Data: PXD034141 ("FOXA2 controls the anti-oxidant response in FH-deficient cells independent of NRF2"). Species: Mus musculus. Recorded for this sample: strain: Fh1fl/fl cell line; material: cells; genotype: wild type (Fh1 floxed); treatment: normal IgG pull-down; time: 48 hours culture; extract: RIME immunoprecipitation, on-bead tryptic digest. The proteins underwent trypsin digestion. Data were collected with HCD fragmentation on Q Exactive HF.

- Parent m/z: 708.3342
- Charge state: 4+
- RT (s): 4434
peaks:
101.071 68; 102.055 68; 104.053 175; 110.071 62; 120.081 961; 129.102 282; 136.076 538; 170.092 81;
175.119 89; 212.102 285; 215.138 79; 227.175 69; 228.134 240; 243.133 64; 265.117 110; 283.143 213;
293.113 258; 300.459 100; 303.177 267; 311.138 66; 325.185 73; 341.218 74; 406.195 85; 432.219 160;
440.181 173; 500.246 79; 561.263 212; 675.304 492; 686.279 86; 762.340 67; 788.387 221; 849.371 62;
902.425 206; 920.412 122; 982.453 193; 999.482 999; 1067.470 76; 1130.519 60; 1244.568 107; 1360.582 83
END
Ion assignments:
999.482: y8
120.081: F immonium
136.076: Y immonium
675.304: y5
212.102: internal-PN
303.177: y2
293.113: internal-YE
228.134: internal-LN
788.387: y6
283.143: internal-FY-CO
561.263: y4
902.425: y7
982.453: y8-NH3
104.053: M immonium
440.181: internal-FYE
432.219: y3
920.412: b8
265.117: internal-YE-CO
1244.568: y10
175.119: y1
406.195: internal-YEI
500.246: y8(2+)
215.138: internal-EI-CO
1067.470: b9
341.218: internal-ILN
325.185: internal-PNL
227.175: internal-IL
101.071: Q immonium
102.055: E immonium
762.340: b6
311.138: internal-FY
243.133: internal-EI
849.371: b7
1130.519: y9
Peptide: FN(deam)KDQQSAFYEILNMPNLNEEQR with an M+1 precursor, fairly confident, 90%
Modified residues: deamidation on N2
Elemental formula: C123H185N33O42S
Species: Staphylococcus aureus
Order not shown by the fragments: F1-Q6, Y10-L13